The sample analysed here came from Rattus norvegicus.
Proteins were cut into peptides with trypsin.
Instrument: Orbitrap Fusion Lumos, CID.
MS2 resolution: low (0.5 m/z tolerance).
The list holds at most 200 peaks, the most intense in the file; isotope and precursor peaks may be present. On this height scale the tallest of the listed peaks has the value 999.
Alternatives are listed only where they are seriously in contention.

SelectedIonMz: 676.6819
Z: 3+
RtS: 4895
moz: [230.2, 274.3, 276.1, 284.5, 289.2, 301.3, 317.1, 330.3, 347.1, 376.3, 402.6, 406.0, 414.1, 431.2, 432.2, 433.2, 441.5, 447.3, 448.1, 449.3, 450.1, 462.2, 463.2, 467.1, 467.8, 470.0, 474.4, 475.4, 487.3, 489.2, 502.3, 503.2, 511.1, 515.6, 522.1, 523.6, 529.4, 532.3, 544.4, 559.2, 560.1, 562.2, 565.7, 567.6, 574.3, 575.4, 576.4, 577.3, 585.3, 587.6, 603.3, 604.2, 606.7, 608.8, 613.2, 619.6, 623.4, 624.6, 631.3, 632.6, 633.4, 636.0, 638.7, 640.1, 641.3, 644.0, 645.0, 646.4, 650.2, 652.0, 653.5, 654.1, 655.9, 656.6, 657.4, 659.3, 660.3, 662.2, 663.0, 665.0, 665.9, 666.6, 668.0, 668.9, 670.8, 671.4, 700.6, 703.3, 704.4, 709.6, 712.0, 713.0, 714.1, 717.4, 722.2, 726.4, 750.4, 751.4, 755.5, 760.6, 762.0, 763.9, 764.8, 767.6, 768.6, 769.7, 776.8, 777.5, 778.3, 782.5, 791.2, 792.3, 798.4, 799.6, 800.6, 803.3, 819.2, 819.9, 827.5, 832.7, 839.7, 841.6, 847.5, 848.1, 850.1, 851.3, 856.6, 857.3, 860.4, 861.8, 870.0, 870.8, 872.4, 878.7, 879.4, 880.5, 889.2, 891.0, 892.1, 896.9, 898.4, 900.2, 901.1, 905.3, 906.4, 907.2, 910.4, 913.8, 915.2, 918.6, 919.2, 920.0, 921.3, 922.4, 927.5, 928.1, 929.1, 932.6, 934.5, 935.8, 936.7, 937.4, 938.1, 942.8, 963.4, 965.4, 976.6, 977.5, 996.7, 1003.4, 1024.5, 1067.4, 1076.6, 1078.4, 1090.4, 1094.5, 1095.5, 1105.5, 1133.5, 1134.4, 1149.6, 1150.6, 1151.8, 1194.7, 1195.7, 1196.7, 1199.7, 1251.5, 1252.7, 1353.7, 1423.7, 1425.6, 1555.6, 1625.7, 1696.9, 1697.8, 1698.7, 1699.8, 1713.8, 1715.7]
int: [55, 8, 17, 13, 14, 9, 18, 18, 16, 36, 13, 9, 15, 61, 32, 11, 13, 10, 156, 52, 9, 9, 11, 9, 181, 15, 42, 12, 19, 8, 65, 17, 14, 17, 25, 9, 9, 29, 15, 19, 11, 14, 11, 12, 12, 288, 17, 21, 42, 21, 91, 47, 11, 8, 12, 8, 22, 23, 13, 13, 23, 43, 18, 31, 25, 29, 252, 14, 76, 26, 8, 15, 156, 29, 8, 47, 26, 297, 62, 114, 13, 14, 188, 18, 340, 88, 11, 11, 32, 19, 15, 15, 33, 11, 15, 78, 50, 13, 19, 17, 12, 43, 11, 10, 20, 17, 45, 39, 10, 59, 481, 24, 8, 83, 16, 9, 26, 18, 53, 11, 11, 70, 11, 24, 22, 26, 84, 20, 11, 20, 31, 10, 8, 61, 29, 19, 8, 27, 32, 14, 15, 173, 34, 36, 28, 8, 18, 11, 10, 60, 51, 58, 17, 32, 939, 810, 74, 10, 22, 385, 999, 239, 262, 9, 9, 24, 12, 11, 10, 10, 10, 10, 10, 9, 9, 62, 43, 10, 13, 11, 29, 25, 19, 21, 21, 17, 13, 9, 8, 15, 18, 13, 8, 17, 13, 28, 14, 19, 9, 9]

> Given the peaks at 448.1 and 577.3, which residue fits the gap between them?
That is a gap of 129.2, so it matches glutamate (E) (residue mass 129.0).

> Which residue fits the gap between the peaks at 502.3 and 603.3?
The gap is 101.0, which matches threonine (T), residue mass 101.0.

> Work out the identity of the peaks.
448.1: y4
577.3: y5
934.5: y6
467.8: y6²⁺
532.3: y7²⁺
640.1: y9²⁺
763.9: y11²⁺
799.6: y12²⁺
856.6: y13²⁺
502.3: b3
603.3: b4
750.4: b5
965.4: b7
1094.5: b8
726.4: b9²⁺
791.2: b10²⁺
841.6: b11²⁺
870.0: b12²⁺
927.5: b13²⁺
585.3: b4-H2O
575.4: a4 or y8²⁺
670.8: precursor-H2O³⁺
449.3: y4 M+1
503.2: b3 M+1
604.2: b4 M+1
751.4: b5 M+1
1095.5: b8 M+1

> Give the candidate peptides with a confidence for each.
1. [TMT6plex]-SNATFQSEK[TMT6plex]ETGDR, probability 99%